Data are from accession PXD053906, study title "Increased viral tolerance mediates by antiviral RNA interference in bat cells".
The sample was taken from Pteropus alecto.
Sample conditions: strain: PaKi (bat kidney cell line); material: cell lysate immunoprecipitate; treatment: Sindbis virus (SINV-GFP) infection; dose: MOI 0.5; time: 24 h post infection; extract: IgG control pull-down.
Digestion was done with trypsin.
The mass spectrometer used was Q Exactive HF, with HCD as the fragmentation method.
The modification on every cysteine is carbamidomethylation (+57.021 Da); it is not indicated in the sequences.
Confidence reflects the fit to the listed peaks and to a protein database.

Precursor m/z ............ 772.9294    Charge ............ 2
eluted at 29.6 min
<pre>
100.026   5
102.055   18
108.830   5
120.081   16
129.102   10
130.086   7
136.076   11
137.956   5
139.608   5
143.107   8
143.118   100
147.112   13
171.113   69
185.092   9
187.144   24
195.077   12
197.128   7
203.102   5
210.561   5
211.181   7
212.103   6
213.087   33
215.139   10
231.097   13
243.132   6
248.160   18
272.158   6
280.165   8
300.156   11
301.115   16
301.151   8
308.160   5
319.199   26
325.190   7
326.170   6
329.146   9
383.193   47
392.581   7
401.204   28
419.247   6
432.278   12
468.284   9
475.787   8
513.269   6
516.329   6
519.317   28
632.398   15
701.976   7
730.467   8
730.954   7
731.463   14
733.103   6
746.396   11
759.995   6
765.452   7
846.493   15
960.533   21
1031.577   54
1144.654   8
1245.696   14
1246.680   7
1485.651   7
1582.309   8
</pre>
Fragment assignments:
ion	m/z
a2+	143.118
b2+	171.113
y10+	1031.577
b4-H2O+	383.193
internal ET-H2O	213.087
b4+	401.204
y5+	519.317
y3+	319.199
internal TI-CO	187.144
y9+	960.533
imm. E	102.055
y2+	248.160
internal AND	301.115
y6+	632.398
y8+	846.493
y7+	731.463
y12+	1245.696
internal ET	231.097
y1+	147.112
y4+	432.278
b3+	300.156
y1-H2O+	129.102
internal TI	215.139
internal NDV	329.146
y11+	1144.654
internal TI-H2O	197.128
y1-NH3+	130.086
internal LE	243.132
a3+	272.158
internal ET-CO	203.102
Top hit: GLETIANDVLSLATK - very high
Elemental formula: C67H117N17O24 | Mass error: -1.0 ppm | Explained intensity: 73% | Cleavages seen: 13 of 14 | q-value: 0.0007 | Organism: Pteropus alecto | Neutral mass: 1543.844 Da | Order not fixed by the main ion series: G1-L2